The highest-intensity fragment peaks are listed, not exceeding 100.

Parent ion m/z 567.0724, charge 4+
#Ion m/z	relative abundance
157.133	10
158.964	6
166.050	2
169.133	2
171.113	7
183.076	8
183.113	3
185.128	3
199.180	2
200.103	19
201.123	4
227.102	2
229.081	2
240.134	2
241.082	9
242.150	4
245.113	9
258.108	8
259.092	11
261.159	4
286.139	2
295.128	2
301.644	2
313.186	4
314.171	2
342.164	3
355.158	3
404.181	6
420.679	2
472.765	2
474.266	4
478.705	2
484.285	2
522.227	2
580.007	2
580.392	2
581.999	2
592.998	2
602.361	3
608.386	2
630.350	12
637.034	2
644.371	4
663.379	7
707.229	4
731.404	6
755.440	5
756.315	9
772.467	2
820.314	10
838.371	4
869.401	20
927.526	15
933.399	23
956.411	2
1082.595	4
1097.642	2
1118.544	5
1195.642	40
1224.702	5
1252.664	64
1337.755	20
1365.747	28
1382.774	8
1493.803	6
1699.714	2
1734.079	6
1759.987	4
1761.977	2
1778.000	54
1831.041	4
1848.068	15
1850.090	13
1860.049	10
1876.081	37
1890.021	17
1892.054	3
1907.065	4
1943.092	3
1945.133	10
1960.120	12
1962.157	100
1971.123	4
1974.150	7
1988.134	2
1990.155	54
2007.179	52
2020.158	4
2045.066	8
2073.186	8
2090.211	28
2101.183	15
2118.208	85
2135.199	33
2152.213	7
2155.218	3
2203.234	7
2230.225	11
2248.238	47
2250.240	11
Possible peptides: {"(+42.01)-ADIIARLREDGIQKRVIQE": 0.99}
Mods: acetylation on the N-terminus | Formula: C97H169N31O31 | Precursor mass error: +0.2 ppm | Intensity explained: 51% | Bond coverage: 11 of 18 | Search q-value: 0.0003 | Protein match: AH receptor-interacting protein (AIP, O00170) | Protein's organism: Homo sapiens | Residues the ladder does not order: I4-D10, V16-I17
Ion assignments: 229.081 -> b(2), 258.108 -> y(2)-18, 259.092 -> y(2)-17, 286.139 -> int(DGI), 314.171 -> a(3), 342.164 -> b(3), 644.371 -> y(5), 755.440 -> y(6)-17, 772.467 -> y(6), 1195.642 -> b(10), 1252.664 -> b(11), 1337.755 -> a(12), 1365.747 -> b(12), 1493.803 -> b(13), 1759.987 -> b(15)-18, 1778.000 -> b(15), 1860.049 -> b(16)-17, 1907.065 -> y(16)-17, 1962.157 -> a(17), 1990.155 -> b(17), 2020.158 -> y(17)-17, 2090.211 -> a(18), 2101.183 -> b(18)-17, 2118.208 -> b(18), 2135.199 -> y(18)-17, 2152.213 -> y(18)

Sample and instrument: The material is from Homo sapiens. Proteins were digested with Glu-C. Spectrometer: Q Exactive. Multiply charged fragments may be listed at their singly charged m/z, since the data were charge-deconvoluted.